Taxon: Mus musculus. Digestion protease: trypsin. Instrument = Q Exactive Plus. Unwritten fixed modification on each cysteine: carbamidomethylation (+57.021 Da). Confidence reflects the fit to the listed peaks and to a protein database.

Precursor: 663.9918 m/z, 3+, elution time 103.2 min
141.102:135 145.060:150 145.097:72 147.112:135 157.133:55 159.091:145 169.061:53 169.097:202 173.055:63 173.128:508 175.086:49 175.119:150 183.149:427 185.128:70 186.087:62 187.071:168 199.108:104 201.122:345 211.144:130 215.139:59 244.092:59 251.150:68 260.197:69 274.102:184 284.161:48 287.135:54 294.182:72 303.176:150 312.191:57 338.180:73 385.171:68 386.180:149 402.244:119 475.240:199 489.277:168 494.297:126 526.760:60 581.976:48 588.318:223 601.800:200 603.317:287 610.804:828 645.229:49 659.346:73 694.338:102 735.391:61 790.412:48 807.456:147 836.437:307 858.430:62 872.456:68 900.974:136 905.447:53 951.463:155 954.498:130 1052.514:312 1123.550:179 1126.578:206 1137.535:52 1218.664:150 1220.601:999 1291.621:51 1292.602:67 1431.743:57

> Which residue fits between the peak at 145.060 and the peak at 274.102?
Gap 129.042: glutamate (E), residue mass 129.043.

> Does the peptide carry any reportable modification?
None to report.

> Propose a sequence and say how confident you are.
SGEGQTPIPATDTFLHYR (confidence 99%)

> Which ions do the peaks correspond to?
175.119 -> y(1)+, 338.180 -> y(2)+, 475.240 -> y(3)+, 588.318 -> y(4)+, 735.391 -> y(5)+, 836.437 -> y(6)+, 951.463 -> y(7)+, 1052.514 -> y(8)+, 526.760 -> y(8)++, 1123.550 -> y(9)+, 1220.601 -> y(10)+, 610.804 -> y(10)++, 145.060 -> b(2)+, 274.102 -> b(3)+, 601.800 -> y(10)-H2O++, 141.102 -> int. PA-CO, 169.061 -> int. GE-H2O, 169.097 -> int. PA, 183.149 -> int. PI-CO, 186.087 -> int. GQ, 187.071 -> int. GE, 199.108 -> int. TP, 211.144 -> int. PI, 244.092 -> int. GEG, 251.150 -> int. LH, 287.135 -> int. GQT, 294.182 -> int. TPI-H2O, 312.191 -> int. TPI, 385.171 -> int. PATD

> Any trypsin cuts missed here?
None present.

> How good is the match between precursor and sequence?
The deviation from the calculated m/z of 663.9937 is -2.8 ppm.